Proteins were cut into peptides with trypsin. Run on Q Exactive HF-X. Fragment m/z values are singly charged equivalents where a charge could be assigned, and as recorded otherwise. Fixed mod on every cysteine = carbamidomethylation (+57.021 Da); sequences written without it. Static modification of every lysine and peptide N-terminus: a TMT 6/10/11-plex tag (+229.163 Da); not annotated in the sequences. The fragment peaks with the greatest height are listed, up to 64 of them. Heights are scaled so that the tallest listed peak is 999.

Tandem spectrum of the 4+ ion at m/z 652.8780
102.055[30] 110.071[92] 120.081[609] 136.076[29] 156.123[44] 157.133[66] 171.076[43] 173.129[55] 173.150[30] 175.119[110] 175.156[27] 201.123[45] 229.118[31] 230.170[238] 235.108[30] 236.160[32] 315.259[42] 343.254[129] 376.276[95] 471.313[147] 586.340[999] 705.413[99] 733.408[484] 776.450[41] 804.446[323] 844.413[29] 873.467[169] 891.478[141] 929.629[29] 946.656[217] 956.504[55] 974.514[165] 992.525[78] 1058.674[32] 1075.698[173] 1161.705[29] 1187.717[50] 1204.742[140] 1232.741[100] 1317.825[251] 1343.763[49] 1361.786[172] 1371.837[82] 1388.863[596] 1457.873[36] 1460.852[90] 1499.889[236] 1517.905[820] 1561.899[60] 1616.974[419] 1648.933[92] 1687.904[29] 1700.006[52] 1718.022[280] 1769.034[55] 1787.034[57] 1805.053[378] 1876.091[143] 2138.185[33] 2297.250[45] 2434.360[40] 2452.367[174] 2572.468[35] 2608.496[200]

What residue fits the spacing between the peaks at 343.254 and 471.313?
Gap 128.059: glutamine (Q), residue mass 128.059.

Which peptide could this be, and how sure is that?
LQDFASTVEALEEGKKR [near certain]

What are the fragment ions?
* 102.06 = E immonium
* 120.08 = F immonium
* 173.13 = internal TV-28
* 175.12 = y1
* 201.12 = internal TV
* 229.12 = internal VE
* 230.17 = intact tag
* 315.26 = a1
* 343.25 = b1
* 471.31 = b2
* 586.34 = b3
* 705.41 = a4
* 733.41 = b4
* 776.45 = a5
* 804.45 = b5
* 873.47 = b6-18
* 891.48 = b6
* 929.63 = y4-17
* 946.66 = y4
* 974.51 = b7-18
* 992.53 = b7
* 1058.67 = y5-17
* 1075.70 = y5
* 1187.72 = y6-17
* 1204.74 = y6
* 1317.83 = y7
* 1371.84 = y8-17
* 1388.86 = y8
* 1499.89 = y9-18
* 1517.91 = y9
* 1616.97 = y10
* 1700.01 = y11-18
* 1718.02 = y11
* 1787.03 = y12-18
* 1805.05 = y12
* 1876.09 = y13
* 2138.19 = y15
* 2434.36 = b16
* 2608.50 = prec

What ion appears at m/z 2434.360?
m/z 2434.360 is due to b16, that is, the first 16 residues (LQDFASTVEALEEGKK), charge 1+.

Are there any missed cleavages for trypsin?
2 left uncut: after K15 and K16.

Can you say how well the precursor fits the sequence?
Computed m/z 652.8783, giving -0.4 ppm error.